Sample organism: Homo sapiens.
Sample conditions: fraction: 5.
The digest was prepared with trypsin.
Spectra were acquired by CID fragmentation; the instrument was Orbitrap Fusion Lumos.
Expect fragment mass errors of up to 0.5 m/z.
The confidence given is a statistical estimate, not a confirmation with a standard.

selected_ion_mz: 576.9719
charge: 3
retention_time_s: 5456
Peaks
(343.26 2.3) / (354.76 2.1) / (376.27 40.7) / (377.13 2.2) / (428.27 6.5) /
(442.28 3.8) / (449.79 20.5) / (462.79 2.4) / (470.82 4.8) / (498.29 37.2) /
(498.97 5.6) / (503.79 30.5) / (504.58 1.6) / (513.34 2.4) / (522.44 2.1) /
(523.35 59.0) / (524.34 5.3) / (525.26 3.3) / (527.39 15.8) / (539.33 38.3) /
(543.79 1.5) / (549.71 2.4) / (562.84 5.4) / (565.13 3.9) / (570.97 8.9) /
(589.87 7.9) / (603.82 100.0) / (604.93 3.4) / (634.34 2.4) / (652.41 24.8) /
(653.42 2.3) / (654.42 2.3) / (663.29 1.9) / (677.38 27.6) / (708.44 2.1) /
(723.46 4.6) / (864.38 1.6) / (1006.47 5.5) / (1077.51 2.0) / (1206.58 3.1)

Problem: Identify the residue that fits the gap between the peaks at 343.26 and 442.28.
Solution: The difference is 99.02, which corresponds to valine (V), residue mass 99.07.

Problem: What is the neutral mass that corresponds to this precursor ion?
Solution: (m/z − 1.00728) × 3 = 1727.894 Da.

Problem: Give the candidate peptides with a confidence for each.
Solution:
#1 (+229.16)-LVEHFC(+47.98)AEFK(+229.16)	90%

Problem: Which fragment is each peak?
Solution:
343.26	b1
354.76	b4(2+)
376.27	y1
377.13	y1 iso1
428.27	b5(2+)
442.28	b2
503.79	b6(2+)
523.35	y2
524.34	y2 iso1
539.33	b7(2+)
603.82	b8(2+)
634.34	y3-H2O
652.41	y3
653.42	y3 iso1
677.38	b9(2+)
708.44	b4
723.46	y4
1006.47	b6
1077.51	b7
1206.58	b8

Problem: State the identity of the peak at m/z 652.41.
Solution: m/z 652.41 is due to y3, that is, the last 3 residues (EFK), charge 1+.

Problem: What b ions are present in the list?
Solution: b1, b2, b4, b5, b6, b7, b8 and b9.

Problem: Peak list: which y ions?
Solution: y1, y2, y3 and y4.

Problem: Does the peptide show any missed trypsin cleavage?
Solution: None.